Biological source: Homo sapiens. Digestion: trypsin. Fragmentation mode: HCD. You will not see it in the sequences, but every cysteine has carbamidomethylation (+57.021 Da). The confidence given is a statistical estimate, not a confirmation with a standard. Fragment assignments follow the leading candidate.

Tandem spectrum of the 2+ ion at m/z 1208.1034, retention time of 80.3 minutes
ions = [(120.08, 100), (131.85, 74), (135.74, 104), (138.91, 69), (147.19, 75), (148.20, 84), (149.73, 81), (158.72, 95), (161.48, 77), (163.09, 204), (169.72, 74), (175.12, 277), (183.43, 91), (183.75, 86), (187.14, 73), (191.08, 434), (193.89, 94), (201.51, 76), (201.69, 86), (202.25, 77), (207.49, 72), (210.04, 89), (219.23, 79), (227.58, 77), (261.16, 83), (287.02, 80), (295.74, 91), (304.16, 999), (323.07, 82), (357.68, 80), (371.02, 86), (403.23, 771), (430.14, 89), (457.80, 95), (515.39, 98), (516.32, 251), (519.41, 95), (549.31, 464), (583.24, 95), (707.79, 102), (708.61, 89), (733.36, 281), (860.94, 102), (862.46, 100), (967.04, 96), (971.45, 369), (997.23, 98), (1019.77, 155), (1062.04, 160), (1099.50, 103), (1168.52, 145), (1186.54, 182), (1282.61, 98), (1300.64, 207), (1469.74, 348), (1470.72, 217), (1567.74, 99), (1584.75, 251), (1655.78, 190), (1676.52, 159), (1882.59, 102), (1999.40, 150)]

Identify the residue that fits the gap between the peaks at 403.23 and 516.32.
The difference is 113.09, which corresponds to leucine or isoleucine (L/I), residue mass 113.08.

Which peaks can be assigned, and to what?
175.12	y1
549.31	y4
971.45	y8
1099.50	y9
1186.54	y10
1469.74	y13
1584.75	y14
1655.78	y15
191.08	b1
304.16	b2
403.23	b3
516.32	b4
733.36	y6-H2O
1282.61	y11-NH3
1567.74	y14-NH3
163.09	a1
261.16	FI internal
120.08	immonium F

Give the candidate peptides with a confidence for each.
  (carb)-FLVLDEADGLLSQGYSDFINR | 0.99